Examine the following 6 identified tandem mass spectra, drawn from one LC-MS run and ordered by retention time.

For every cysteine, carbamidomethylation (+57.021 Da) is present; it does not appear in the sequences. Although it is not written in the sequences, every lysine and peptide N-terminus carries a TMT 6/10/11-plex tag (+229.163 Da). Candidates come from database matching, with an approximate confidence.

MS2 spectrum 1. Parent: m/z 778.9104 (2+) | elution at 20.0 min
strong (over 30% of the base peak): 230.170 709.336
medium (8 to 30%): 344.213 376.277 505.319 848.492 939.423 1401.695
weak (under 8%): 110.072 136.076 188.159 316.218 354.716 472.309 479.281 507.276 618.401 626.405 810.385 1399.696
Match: NYSDTELEK (confident, 99%)
Peak identities: {"immonium Y": 136.076, "intact tag": 230.170, "a1": 316.218, "b1": 344.213, "y1": 376.277, "a2": 479.281, "y2": 505.319, "b2": 507.276, "y3": 618.401, "b4": 709.336, "b5": 810.385, "y5": 848.492, "b6": 939.423}

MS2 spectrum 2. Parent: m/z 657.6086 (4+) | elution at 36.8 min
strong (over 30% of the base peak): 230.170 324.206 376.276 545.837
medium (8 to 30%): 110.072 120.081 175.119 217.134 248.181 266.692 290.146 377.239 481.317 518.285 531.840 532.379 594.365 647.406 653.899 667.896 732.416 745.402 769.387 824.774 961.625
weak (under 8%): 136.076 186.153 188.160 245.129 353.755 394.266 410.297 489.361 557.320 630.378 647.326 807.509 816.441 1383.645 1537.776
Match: FKLNEPFEETTADDRK (confident, 99%)
Peak identities: {"immonium F": 120.081, "int. PF-28": 217.134, "intact tag": 230.170, "int. PF": 245.129, "y2^2": 266.692, "y3^2": 324.206, "y1": 376.276, "b1": 377.239, "b4^2": 481.317, "y7^2": 518.285, "y2": 532.379, "b5^2": 545.837, "b6^2": 594.365, "y3-17": 630.378, "y9^2": 647.326, "y3": 647.406, "b7^2": 667.896, "b8^2": 732.416, "y4-17": 745.402, "y11^2": 769.387, "y5-17": 816.441, "b4": 961.625, "y11": 1537.776}

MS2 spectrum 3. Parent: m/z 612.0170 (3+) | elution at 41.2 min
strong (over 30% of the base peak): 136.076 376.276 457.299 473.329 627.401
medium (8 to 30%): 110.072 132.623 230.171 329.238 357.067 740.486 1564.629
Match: VQIGLAQYSGDPK (confident, 99%)
Peak identities: {"immonium Y": 136.076, "intact tag": 230.171, "b1": 329.238, "y1": 376.276, "b2": 457.299, "y2": 473.329, "b4": 627.401, "b5": 740.486}

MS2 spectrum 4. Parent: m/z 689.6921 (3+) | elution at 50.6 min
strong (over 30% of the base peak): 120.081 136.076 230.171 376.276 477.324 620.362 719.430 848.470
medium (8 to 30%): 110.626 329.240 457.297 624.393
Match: VQYVEYTDDTFTK (confident, 99%)
Peak identities: {"immonium F": 120.081, "immonium Y": 136.076, "intact tag": 230.171, "b1": 329.240, "y1": 376.276, "b2": 457.297, "y2": 477.324, "b3": 620.362, "y3": 624.393, "b4": 719.430, "b5": 848.470}

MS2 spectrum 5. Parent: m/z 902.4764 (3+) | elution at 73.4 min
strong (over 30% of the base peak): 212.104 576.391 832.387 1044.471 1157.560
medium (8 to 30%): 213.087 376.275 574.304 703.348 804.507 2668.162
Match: SQEEEPDIVSTPNFVVEVTK (probable, 90%)
Peak identities: {"int. PN": 212.104, "int. PD": 213.087, "y1": 376.275, "b3": 574.304, "y3": 576.391, "b4": 703.348, "y5": 804.507, "b5": 832.387, "b7": 1044.471, "b8": 1157.560}

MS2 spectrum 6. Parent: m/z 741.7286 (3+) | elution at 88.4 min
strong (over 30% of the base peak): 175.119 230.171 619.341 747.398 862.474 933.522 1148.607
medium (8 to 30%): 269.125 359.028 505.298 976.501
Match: FQNAGTQVTNALNFAIER (probable, 90%)
Peak identities: {"y1": 175.119, "intact tag": 230.171, "b2": 505.298, "b3": 619.341, "b5": 747.398, "y7": 862.474, "y8": 933.522, "b7": 976.501, "y10": 1148.607}

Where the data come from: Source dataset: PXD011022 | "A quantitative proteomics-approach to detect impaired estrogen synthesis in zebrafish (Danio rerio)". Sample species: Danio rerio. Tissue homogenized in urea/thiourea/CHAPS/TEAB; TCEP reduction, iodoacetamide alkylation, overnight trypsin digestion; TMT-6plex labelling and pooling; nanoLC gradient 5–95% acetonitrile, data-dependent acquisition on Q Exactive. The sample: material: testis; time: 21 days exposure. The protease used was trypsin. Spectra from Q Exactive.